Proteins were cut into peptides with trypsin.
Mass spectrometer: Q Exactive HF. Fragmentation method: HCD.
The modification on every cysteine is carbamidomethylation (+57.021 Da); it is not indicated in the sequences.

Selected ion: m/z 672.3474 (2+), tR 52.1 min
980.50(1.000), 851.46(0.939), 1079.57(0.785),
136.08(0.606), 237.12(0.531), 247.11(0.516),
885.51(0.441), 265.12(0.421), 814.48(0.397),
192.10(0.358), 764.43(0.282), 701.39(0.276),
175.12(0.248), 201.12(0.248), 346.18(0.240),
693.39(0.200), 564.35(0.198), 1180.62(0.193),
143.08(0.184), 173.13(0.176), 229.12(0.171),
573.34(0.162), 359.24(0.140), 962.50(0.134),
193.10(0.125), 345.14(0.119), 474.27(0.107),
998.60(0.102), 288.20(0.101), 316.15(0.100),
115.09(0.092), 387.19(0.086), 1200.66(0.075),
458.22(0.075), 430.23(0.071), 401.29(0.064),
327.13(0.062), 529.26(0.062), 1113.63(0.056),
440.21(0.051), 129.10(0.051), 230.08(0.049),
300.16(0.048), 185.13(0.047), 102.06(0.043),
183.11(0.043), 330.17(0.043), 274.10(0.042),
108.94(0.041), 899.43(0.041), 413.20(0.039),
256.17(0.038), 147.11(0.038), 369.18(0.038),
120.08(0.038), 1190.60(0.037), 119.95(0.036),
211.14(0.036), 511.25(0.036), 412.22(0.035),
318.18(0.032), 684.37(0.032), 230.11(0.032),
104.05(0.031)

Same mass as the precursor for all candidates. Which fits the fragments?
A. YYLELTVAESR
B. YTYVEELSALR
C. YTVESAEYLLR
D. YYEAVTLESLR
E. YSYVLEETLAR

YTVESAEYLLR, candidate C.

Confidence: 99%
Explained peaks:
immonium E	102.06
immonium Y	136.08
internal-TV-CO	173.13
y1	175.12
internal-TV-H2O	183.11
internal-TV	201.12
internal-VE	229.12
a2	237.12
b2-H2O	247.11
b2	265.12
y2	288.20
internal-VES	316.15
internal-TVE	330.17
b3-H2O	346.18
internal-VESA	387.19
y3	401.29
y4	564.35
y5	693.39
y6	764.43
y7	851.46
y8-H2O	962.50
y8	980.50
y9	1079.57
y10	1180.62